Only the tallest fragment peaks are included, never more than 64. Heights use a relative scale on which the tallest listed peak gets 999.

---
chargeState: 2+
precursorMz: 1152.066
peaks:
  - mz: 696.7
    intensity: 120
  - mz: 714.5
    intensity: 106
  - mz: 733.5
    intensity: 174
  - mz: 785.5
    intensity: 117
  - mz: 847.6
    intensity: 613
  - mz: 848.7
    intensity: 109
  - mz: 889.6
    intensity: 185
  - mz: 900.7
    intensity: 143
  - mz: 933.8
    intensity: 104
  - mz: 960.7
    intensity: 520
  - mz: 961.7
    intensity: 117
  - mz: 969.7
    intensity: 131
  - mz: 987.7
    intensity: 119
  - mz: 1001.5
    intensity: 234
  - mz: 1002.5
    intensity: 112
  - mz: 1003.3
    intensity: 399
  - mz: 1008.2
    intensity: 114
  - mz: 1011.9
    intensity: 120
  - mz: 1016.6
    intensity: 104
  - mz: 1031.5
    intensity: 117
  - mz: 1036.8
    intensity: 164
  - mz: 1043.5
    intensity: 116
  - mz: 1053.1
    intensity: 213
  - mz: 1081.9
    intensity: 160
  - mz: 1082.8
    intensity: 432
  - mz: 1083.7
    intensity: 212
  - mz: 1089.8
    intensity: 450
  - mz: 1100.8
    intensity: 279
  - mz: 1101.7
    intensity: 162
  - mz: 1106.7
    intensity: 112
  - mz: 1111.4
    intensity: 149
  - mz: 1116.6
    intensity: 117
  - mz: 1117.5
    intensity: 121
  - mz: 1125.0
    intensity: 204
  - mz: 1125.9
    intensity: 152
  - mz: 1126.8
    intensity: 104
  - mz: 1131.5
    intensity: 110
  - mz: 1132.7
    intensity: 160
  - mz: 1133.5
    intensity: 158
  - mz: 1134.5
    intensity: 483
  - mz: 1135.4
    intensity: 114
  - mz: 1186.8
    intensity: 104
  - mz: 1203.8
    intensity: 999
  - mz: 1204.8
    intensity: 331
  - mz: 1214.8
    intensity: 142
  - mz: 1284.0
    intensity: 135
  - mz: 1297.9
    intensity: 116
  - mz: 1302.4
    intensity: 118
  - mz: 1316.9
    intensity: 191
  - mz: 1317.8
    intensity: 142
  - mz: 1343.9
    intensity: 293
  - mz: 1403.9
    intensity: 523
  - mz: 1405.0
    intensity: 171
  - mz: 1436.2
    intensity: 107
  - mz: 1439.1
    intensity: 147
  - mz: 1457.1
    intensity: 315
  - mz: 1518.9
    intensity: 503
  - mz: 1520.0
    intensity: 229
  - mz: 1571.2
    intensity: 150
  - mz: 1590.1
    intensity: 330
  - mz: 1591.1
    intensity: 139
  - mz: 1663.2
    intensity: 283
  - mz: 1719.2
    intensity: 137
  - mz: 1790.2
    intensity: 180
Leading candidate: VTALEAEADSLNELNTDELAGK (high, 99%)
Modified residues: none | Calculated mass: 2302.1176 Da | Explained intensity: 60% | Bonds covered: 10 of 21
Annotated peaks:
b7 714.5
y7 733.5
b8 785.5
y8 847.6
y8 M+1 848.7
b9 900.7
y9 960.7
y9 M+1 961.7
b10-H2O 969.7
b10 987.7
b11-H2O 1082.8
b11-H2O M+1 1083.7
y10 1089.8
b11 1100.8
b11 M+1 1101.7
a12 or y11-NH3 1186.8
y11 1203.8
y11 M+1 1204.8
b12 1214.8
y12 1316.9
y12 M+1 1317.8
b13 1343.9
y13 1403.9
y13 M+1 1405.0
b14 1457.1
y14 1518.9
y14 M+1 1520.0
y15 1590.1
y15 M+1 1591.1
y17 1790.2

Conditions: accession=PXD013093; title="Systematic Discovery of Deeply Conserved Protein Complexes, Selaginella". Source species: Selaginella moellendorffii. The protein sample was treated with trypsin for digestion. The data come from Orbitrap Fusion Lumos. Low-resolution MS/MS; allow 0.5 m/z on fragment masses.